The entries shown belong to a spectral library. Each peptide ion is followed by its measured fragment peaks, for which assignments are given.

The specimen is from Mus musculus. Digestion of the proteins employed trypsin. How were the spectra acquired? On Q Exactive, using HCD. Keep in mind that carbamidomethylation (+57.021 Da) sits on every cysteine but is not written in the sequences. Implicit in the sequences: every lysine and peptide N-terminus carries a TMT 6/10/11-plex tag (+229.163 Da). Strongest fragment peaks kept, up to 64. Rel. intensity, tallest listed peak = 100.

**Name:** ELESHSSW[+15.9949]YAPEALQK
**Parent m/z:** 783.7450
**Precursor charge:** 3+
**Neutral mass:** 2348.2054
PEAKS
moz 110.072 | rel 100 | ion immonium H
moz 136.076 | rel 12 | ion immonium Y
moz 157.076 | rel 7
moz 158.060 | rel 9
moz 175.087 | rel 28
moz 176.160 | rel 7
moz 179.093 | rel 12
moz 188.160 | rel 9
moz 197.103 | rel 9 | ion SH-CO internal
moz 199.108 | rel 24 | ion PE-CO internal
moz 225.099 | rel 18 | ion SH internal
moz 227.103 | rel 38 | ion PE internal
moz 230.170 | rel 100 | ion tag ion
moz 290.114 | rel 7 | ion SW[+15.9949] internal
moz 298.140 | rel 42 | ion APE internal
moz 320.140 | rel 20
moz 331.218 | rel 10 | ion a1
moz 348.135 | rel 14
moz 359.213 | rel 31 | ion b1
moz 376.276 | rel 91 | ion y1
moz 390.217 | rel 12
moz 395.781 | rel 15
moz 399.222 | rel 54
moz 404.214 | rel 26 | ion b5-H2O²⁺
moz 411.224 | rel 7 | ion PEAL internal
moz 413.219 | rel 47 | ion b5²⁺
moz 429.795 | rel 12
moz 433.733 | rel 14
moz 442.738 | rel 15
moz 443.792 | rel 22
moz 447.730 | rel 47 | ion b6-H2O²⁺
moz 456.735 | rel 60 | ion b6²⁺
moz 472.297 | rel 21 | ion b2
moz 477.249 | rel 10
moz 482.241 | rel 33
moz 486.326 | rel 7 | ion y2-H2O
moz 487.308 | rel 21 | ion y2-NH3
moz 491.246 | rel 54 | ion b7-H2O²⁺
moz 500.251 | rel 13 | ion b7²⁺
moz 504.335 | rel 67 | ion y2
moz 525.757 | rel 11
moz 548.862 | rel 8
moz 573.346 | rel 12 | ion a3
moz 578.285 | rel 12
moz 583.278 | rel 13
moz 587.290 | rel 11
moz 592.284 | rel 45 | ion b8-H2O²⁺
moz 601.288 | rel 31 | ion b8²⁺
moz 601.340 | rel 90 | ion b3
moz 617.419 | rel 43 | ion y3
moz 660.377 | rel 9 | ion a4
moz 668.822 | rel 11
moz 670.362 | rel 26 | ion b4-H2O
moz 688.372 | rel 86 | ion b4
moz 688.455 | rel 38 | ion y4
moz 721.437 | rel 16
moz 797.436 | rel 15 | ion a5
moz 807.421 | rel 8 | ion b5-H2O
moz 817.499 | rel 14 | ion y5
moz 825.432 | rel 25 | ion b5
moz 912.464 | rel 15 | ion b6
moz 914.551 | rel 78 | ion y6
moz 981.486 | rel 8 | ion b7-H2O
moz 985.589 | rel 18 | ion y7
Conf.: 90%

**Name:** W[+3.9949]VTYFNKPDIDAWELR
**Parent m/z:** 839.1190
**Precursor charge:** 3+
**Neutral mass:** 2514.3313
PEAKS
moz 112.087 | rel 5 | ion immonium R-NH3
moz 115.087 | rel 4
moz 116.071 | rel 6
moz 120.081 | rel 7 | ion immonium F
moz 132.081 | rel 3
moz 136.076 | rel 5 | ion immonium Y
moz 146.060 | rel 6
moz 156.113 | rel 7
moz 158.093 | rel 14 | ion y1-NH3
moz 159.092 | rel 14 | ion immonium W
moz 173.150 | rel 6
moz 174.055 | rel 8
moz 175.119 | rel 44 | ion y1
moz 175.156 | rel 5
moz 176.160 | rel 7
moz 186.153 | rel 8
moz 188.160 | rel 11
moz 201.123 | rel 3 | ion VT internal
moz 213.087 | rel 5 | ion PD internal
moz 230.170 | rel 100 | ion tag ion
moz 247.197 | rel 50
moz 258.124 | rel 5 | ion AW internal
moz 271.177 | rel 10 | ion y2-NH3
moz 273.213 | rel 5
moz 287.192 | rel 4
moz 288.203 | rel 62 | ion y2
moz 301.208 | rel 3
moz 313.244 | rel 6
moz 376.276 | rel 12
moz 400.276 | rel 4
moz 416.234 | rel 8
moz 417.244 | rel 3 | ion y3
moz 420.245 | rel 65 | ion b1
moz 441.199 | rel 5 | ion PDID internal
moz 489.360 | rel 3
moz 491.318 | rel 11 | ion a2
moz 519.314 | rel 26 | ion b2
moz 529.321 | rel 3
moz 576.333 | rel 4
moz 602.352 | rel 7 | ion b3-H2O
moz 620.361 | rel 17 | ion b3
moz 642.399 | rel 3
moz 674.362 | rel 65 | ion y5
moz 678.358 | rel 4
moz 687.403 | rel 11
moz 701.401 | rel 16 | ion b7²⁺
moz 765.414 | rel 5 | ion b4-H2O
moz 783.426 | rel 10 | ion b4
moz 789.390 | rel 4 | ion y6
moz 807.441 | rel 16 | ion b9²⁺
moz 831.460 | rel 3
moz 867.463 | rel 3
moz 883.487 | rel 4
moz 902.474 | rel 25 | ion y7
moz 921.497 | rel 17 | ion b11²⁺
moz 930.493 | rel 7 | ion b5
moz 957.017 | rel 4 | ion b12²⁺
moz 957.516 | rel 5 | ion b12²⁺+i
moz 999.017 | rel 4 | ion y14²⁺
moz 1044.537 | rel 7 | ion b6
moz 1061.563 | rel 7
moz 1114.555 | rel 17 | ion y9
moz 1179.621 | rel 3
moz 1246.668 | rel 4
Conf.: 90%

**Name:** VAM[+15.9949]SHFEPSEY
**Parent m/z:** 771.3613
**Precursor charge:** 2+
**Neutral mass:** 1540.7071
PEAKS
moz 102.055 | rel 12 | ion immonium E
moz 110.072 | rel 100 | ion immonium H
moz 120.081 | rel 40 | ion immonium F
moz 136.076 | rel 14 | ion immonium Y
moz 157.097 | rel 20
moz 167.082 | rel 43
moz 175.119 | rel 10
moz 179.093 | rel 10
moz 182.081 | rel 21 | ion y1
moz 185.092 | rel 27
moz 189.087 | rel 16
moz 197.104 | rel 8
moz 199.072 | rel 12
moz 209.092 | rel 10
moz 217.082 | rel 44
moz 230.170 | rel 94 | ion tag ion
moz 247.108 | rel 19
moz 293.114 | rel 52 | ion y2-H2O
moz 296.125 | rel 46 | ion EPS-H2O internal
moz 301.208 | rel 14
moz 301.244 | rel 30 | ion a1
moz 314.135 | rel 25 | ion EPS internal
moz 329.239 | rel 33 | ion b1
moz 331.203 | rel 12
moz 332.146 | rel 8
moz 340.209 | rel 40
moz 354.207 | rel 40
moz 363.202 | rel 22
moz 372.208 | rel 73
moz 372.281 | rel 8 | ion a2
moz 376.276 | rel 24
moz 377.199 | rel 13 | ion b5-H2O²⁺
moz 380.145 | rel 8 | ion y3-H2O
moz 386.205 | rel 28 | ion b5²⁺
moz 396.167 | rel 5
moz 398.156 | rel 4 | ion y3
moz 400.276 | rel 51 | ion b2
moz 413.742 | rel 12
moz 427.741 | rel 22
moz 445.742 | rel 28
moz 459.739 | rel 10 | ion b6²⁺
moz 478.764 | rel 4
moz 483.313 | rel 30 | ion b3-CH4SO
moz 492.261 | rel 24
moz 495.210 | rel 22 | ion y4
moz 510.263 | rel 4
moz 524.262 | rel 15 | ion b7²⁺
moz 541.289 | rel 5
moz 542.351 | rel 8
moz 547.312 | rel 20 | ion b3
moz 552.336 | rel 18
moz 570.346 | rel 55 | ion b4-CH4SO
moz 602.803 | rel 9
moz 612.306 | rel 7
moz 626.811 | rel 14
moz 634.343 | rel 29 | ion b4
moz 679.409 | rel 25
moz 689.391 | rel 10
moz 707.404 | rel 41 | ion b5-CH4SO
moz 743.409 | rel 6
moz 826.475 | rel 13
moz 854.472 | rel 22 | ion b6-CH4SO
moz 955.517 | rel 9
moz 983.517 | rel 25 | ion b7-CH4SO
Conf.: 99%